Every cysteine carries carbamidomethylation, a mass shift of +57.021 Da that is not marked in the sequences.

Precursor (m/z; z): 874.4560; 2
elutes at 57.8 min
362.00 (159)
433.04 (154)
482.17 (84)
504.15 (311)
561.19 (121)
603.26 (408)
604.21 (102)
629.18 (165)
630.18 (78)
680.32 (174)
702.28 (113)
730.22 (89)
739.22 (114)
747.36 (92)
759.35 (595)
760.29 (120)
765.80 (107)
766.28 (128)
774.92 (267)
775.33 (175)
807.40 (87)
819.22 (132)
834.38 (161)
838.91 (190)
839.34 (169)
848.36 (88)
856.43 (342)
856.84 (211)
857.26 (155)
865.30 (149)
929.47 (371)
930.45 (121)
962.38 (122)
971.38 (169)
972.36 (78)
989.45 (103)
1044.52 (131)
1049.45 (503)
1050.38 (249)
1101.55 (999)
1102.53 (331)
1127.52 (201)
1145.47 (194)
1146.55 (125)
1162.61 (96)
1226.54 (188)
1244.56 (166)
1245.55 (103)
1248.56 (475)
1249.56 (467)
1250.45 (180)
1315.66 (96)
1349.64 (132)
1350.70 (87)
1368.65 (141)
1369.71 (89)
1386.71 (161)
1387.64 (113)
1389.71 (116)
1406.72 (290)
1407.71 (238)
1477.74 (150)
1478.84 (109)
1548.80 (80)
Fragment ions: 362.00 is y3, 433.04 is y4, 504.15 is y5, 603.26 is y6, 702.28 is y7, 759.35 is y8, 929.47 is y10, 1044.52 is y11, 1101.55 is y12, 1248.56 is y13, 1349.64 is y14, 1406.72 is y15, 1477.74 is y16, 739.22 is y16²⁺, 1548.80 is y17, 774.92 is y17²⁺, 838.91 is y18²⁺, 819.22 is b9, 989.45 is b11, 1145.47 is b13, 1244.56 is b14, 1315.66 is b15, 1386.71 is b16, 482.17 is b6-H2O, 629.18 is b7-H2O, 971.38 is b11-H2O, 1127.52 is b13-H2O, 1226.54 is b14-H2O, 1368.65 is b16-H2O, 848.36 is a10, 865.30 is precursor-H2O²⁺, 604.21 is y6 13C, 760.29 is y8 13C, 930.45 is y10 13C, 1102.53 is y12 13C, 1146.55 is b13 13C, 1245.55 is b14 13C, 1249.56 is y13 13C, 1350.70 is y14 13C, 1369.71 is b16-H2O 13C, 1387.64 is b16 13C, 1407.71 is y15 13C, 1478.84 is y16 13C
Sequence: AQAAGTFGDGLGVVAASQK [very likely]
Molecular formula: C75H122N22O26
Precursor error: +4.2 ppm
Explained intensity: 72%
Backbone bonds with an ion: 15 of 18
Neutral mass: 1746.897 Da

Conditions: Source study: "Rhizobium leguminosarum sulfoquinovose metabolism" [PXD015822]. The sample was prepared from Rhizobium cf. leguminosarum. Experimental condition: material: whole cell lysate; treatment: sulfoquinovose. Proteolytic enzyme: trypsin. For these measurements the instrument was LTQ Orbitrap Elite and fragmentation was done by CID. Low-resolution MS/MS; allow 0.5 m/z on fragment masses.